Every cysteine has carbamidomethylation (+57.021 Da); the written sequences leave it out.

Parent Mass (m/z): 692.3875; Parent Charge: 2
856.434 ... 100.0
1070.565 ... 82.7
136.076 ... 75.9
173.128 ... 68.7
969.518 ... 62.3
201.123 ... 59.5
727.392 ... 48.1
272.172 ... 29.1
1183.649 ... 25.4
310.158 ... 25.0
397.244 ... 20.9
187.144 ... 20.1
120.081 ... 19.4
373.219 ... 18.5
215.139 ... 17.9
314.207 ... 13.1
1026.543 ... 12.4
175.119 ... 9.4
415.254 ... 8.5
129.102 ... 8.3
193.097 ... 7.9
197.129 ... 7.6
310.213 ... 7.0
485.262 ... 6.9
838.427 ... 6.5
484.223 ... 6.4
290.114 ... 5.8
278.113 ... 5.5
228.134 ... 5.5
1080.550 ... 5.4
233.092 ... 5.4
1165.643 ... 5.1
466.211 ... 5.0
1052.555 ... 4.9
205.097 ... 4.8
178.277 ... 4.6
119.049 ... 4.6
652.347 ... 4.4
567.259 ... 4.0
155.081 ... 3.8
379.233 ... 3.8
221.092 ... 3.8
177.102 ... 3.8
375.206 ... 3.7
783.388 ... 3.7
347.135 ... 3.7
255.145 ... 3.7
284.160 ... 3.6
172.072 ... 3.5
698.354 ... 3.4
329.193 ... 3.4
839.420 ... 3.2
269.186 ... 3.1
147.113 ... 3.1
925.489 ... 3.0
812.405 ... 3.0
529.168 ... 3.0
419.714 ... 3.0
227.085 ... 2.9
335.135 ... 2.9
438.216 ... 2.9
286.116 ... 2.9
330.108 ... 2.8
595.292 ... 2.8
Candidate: SLLTIEK(bio)TPR
Posterior probability: 90%
PTMs: biotinylation on K7; Formula: C61H106N16O18S; Precursor mass error: +0.9 ppm; Explained intensity: 70%; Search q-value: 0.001; Protein match: Mediator of DNA damage checkpoint protein 1 (Mdc1, Q5PSV9); Location: 143-152; Observed mass: 1382.760 Da; Residues the ladder does not order: S1-L2
Annotation: 175.119: y1+ | 272.172: y2+ | 373.219: y3+ | 727.392: y4+ | 856.434: y5+ | 969.518: y6+ | 485.262: y6++ | 1070.565: y7+ | 1183.649: y8+ | 201.123: b2+ | 314.207: b3+ | 415.254: b4+ | 255.145: y2-NH3+ | 838.427: y5-H2O+ | 419.714: y5-H2O++ | 1052.555: y7-H2O+ | 1165.643: y8-H2O+ | 397.244: b4-H2O+ | 173.128: a2+ | 187.144: internal LT-CO | 197.129: internal LT-H2O | 215.139: internal LT | 466.211: internal EK(bio)-H2O | 484.223: internal EK(bio) | 698.354: internal TIEK(bio)

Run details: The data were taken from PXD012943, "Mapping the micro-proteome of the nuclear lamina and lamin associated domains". The sample was taken from Mus musculus. Proteolysis was carried out with trypsin. The instrument in this experiment was LTQ Orbitrap; ions were fragmented by HCD.